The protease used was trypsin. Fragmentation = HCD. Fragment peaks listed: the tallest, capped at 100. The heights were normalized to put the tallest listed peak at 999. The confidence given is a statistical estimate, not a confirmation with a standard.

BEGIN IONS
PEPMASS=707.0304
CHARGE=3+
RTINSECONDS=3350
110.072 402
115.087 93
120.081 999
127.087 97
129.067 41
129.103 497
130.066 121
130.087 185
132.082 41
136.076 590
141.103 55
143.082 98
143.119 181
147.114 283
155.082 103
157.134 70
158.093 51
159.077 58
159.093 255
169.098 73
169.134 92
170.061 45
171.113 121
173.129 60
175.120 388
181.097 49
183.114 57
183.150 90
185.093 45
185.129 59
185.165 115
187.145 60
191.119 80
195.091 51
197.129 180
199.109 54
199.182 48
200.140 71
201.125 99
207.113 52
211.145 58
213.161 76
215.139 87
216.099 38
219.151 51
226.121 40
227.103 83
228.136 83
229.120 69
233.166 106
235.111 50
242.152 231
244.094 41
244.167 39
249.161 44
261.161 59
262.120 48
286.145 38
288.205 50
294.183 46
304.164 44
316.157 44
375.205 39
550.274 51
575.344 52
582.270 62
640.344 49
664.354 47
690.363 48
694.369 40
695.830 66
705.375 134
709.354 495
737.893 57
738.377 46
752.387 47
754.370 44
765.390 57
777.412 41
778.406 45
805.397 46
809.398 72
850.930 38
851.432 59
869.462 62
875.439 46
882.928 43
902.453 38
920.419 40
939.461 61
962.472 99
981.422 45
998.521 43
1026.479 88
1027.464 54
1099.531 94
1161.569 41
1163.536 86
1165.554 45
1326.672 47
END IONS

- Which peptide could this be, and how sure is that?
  {"AAVLFNLGAVHSQM[+15.9949]GLGFDR": "confident, 99%"}

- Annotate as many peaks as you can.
  110.072 (imm. H) | 115.087 (a2) | 120.081 (imm. F) | 143.082 (b2) | 158.093 (y1-NH3) | 175.120 (y1) | 228.136 (internal GAV) | 242.152 (b3) | 304.164 (y5++) | 375.205 (internal LFN) | 550.274 (y10-CH4SO++) | 582.270 (y10++) | 664.354 (y6) | 695.830 (y13++) | 752.387 (y14++) | 809.398 (y15++) | 850.930 (y16-CH4SO++) | 851.432 (y16-CH4SO++ M+1) | 875.439 (y8-CH4SO) | 882.928 (y16++) | 939.461 (y17++) | 962.472 (y9-CH4SO) | 1026.479 (y9) | 1099.531 (y10-CH4SO) | 1163.536 (y10)

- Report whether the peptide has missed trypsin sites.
  Zero.